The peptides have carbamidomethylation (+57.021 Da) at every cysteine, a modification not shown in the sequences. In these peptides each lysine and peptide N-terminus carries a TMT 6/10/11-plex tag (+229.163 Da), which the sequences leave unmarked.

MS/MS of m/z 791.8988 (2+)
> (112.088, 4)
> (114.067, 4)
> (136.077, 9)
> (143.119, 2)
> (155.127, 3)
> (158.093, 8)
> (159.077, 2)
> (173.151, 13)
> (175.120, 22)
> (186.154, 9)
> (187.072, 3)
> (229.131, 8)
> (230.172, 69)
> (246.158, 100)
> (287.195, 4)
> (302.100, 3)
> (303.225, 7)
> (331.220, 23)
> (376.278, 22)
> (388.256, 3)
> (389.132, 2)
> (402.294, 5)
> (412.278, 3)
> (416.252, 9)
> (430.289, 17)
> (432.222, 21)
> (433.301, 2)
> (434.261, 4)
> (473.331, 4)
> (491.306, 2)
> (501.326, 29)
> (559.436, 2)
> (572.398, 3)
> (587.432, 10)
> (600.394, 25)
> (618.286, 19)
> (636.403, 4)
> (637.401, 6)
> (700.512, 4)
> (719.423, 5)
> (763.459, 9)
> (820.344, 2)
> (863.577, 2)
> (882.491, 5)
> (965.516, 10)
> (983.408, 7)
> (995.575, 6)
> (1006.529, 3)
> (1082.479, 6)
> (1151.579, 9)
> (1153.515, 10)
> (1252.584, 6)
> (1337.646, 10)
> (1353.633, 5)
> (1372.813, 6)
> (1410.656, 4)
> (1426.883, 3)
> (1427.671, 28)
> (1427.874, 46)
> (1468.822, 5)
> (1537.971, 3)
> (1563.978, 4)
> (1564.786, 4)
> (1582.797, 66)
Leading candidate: TVAVYSDADADAR
Confidence: secure, 99%
Theoretical neutral mass: 1581.7838 Da
Bond coverage: 9 of 12
Residues whose order the peaks leave open: S6-D7, A8-D9, A10-D11
Identified fragments:
y2: 246.16
tag ion: 230.17
parent: 1582.80
b3: 501.33
b4: 600.39
b1: 331.22
y1: 175.12
y4: 432.22
y6: 618.29
b2: 430.29
b11: 1337.65
y11: 1153.52
b7: 965.52
b5: 763.46
Imm-Y: 136.08
b9: 1151.58
y1-NH3: 158.09
y2-NH3: 229.13
y9: 983.41
a1: 303.23
y12: 1252.58
y10: 1082.48
a2: 402.29
a3: 473.33
Imm-R-NH3: 112.09
a4: 572.40
int(DA): 187.07
b2-H2O: 412.28
int(DAD): 302.10
int(DA-CO): 159.08
y8: 820.34
int(SDAD): 389.13

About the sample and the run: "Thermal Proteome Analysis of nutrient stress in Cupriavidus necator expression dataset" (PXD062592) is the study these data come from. Origin (species): Cupriavidus necator H16. Conditions of this sample: strain: H16; material: cells. Digest: trypsin. For these measurements the instrument was Q Exactive. Fragment peaks have been charge-reduced to 1+ wherever their charge could be determined.